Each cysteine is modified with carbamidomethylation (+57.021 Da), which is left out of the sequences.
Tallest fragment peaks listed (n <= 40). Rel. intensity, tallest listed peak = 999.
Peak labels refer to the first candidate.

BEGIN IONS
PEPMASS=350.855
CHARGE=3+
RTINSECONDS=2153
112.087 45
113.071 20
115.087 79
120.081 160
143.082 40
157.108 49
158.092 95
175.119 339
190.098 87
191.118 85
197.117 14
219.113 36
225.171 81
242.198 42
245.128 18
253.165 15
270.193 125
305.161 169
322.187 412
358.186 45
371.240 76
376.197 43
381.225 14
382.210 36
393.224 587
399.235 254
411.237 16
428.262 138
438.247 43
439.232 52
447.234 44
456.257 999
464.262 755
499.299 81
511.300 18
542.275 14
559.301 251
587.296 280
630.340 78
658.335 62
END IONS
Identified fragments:
112.087 imm R-NH3
115.087 internal-AA-CO
120.081 imm F
143.082 internal-AA
157.108 y1-H2O
158.092 y1-NH3
175.119 y1
191.118 b3-H2O^2+
197.117 y3^2+
219.113 internal-AF
242.198 a2
253.165 b2-NH3
270.193 b2
305.161 y2-NH3
322.187 y2
371.240 a3
376.197 y3-NH3
381.225 b3-H2O
382.210 b3-NH3
393.224 y3
399.235 b3
428.262 a4
438.247 b4-H2O
439.232 b4-NH3
447.234 y4-NH3
456.257 b4
464.262 y4
559.301 a5
587.296 b5
630.340 a6
658.335 b6
Top hit: RLEGMAAFR, probability 99%
PTMs: none
Formula: C45H75N15O12S
Monoisotopic mass: 1049.5440 Da
Share of listed intensity explained: 93%
Protein: Enoyl-CoA hydratase domain-containing protein 2, mitochondrial (ECHDC2, Q86YB7)
Species: Homo sapiens

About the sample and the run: Source organism: Homo sapiens. The fragmentation method was HCD.